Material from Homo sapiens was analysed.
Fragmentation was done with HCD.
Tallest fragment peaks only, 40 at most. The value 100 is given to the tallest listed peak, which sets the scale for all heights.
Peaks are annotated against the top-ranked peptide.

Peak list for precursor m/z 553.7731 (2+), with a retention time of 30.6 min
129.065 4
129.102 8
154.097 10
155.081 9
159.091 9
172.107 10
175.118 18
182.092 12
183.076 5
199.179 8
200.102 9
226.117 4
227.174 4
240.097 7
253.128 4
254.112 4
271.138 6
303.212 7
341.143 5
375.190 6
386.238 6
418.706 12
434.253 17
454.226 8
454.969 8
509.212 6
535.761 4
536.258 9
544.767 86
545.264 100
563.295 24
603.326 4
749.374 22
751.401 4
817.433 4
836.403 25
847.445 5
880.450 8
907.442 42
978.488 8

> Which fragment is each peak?
| m/z | ion |
|---|---|
| 175.118 | y1 +R |
| 303.212 | y2 +K |
| 434.253 | y3 +M |
| 563.295 | y4 +E |
| 749.374 | y5 +W |
| 375.190 | y5++ |
| 836.403 | y6 +S |
| 418.706 | y6++ |
| 907.442 | y7 +A |
| 454.226 | y7++ |
| 978.488 | y8 +A |
| 200.102 | b2 +QA |
| 271.138 | b3 +A |
| 182.092 | b2-H2O |
| 183.076 | b2-NH3 |
| 253.128 | b3-H2O |
| 254.112 | b3-NH3 |
| 341.143 | b4-NH3 |
| 172.107 | a2 |
| 544.767 | prec-H2O++ |
| 545.264 | prec-NH3++ |
| 159.091 | immonium W |

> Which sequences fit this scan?
QAASWEMKR (0.99)